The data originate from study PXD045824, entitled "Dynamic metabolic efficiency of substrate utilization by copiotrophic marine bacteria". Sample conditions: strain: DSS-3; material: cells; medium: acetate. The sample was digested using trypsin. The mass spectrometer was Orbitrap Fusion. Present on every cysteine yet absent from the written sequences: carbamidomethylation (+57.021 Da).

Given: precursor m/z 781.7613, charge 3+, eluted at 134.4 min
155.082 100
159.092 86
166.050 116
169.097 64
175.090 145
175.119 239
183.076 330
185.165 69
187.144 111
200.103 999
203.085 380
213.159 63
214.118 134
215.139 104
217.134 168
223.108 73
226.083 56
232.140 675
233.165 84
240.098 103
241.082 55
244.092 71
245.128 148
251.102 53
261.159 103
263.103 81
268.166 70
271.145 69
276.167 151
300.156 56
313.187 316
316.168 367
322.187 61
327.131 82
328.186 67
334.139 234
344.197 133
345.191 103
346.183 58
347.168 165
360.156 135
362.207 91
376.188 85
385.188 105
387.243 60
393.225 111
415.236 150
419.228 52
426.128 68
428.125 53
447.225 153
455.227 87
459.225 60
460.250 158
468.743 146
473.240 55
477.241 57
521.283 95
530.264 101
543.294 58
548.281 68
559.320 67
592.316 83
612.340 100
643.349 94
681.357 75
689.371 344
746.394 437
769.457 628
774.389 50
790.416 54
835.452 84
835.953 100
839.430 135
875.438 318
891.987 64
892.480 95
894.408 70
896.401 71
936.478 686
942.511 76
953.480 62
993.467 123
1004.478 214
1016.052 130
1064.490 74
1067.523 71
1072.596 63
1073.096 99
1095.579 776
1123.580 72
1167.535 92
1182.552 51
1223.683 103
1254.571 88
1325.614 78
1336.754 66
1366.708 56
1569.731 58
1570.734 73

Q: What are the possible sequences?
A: AQLFTIFDALKPNDPIVLN[+0.9840]GR (confidence 99%)

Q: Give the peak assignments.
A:
175.119  y1
232.140  y2
347.168  y3
559.320  y5
769.457  y7
1095.579  y10
1223.683  y11
612.340  y11²⁺
1336.754  y12
835.452  y15²⁺
891.987  y16²⁺
1016.052  y18²⁺
1072.596  y19²⁺
200.103  b2
313.187  b3
460.250  b4
936.478  b8
942.511  b17²⁺
183.076  b2-NH3
543.294  b5-H2O
185.165  int IV-CO
187.144  int TI-CO
213.159  int IV
215.139  int TI
233.165  int LF-CO
261.159  int LF
263.103  int FD
300.156  int DAL
327.131  int PND
328.186  int VLN[+0.9840]
334.139  int FDA
344.197  int LFT-H2O
362.207  int LFT
376.188  int IFD
447.225  int IFDA
455.227  int KPND
835.953  y15²⁺ 13C
1073.096  y19²⁺ 13C

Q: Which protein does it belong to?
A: Thioredoxin (SPO3423, Q5LMY9, Ruegeria pomeroyi), residues 275 to 295.

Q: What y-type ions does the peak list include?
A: y1, y2, y3, y5, y7, y10, y11, y12, y15, y16, y18 and y19.

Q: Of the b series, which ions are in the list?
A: b2, b3, b4, b8 and b17.

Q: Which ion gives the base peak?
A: The annotation at m/z 200.103 is b2, which stands for the first 2 residues (AQ), charge 1+.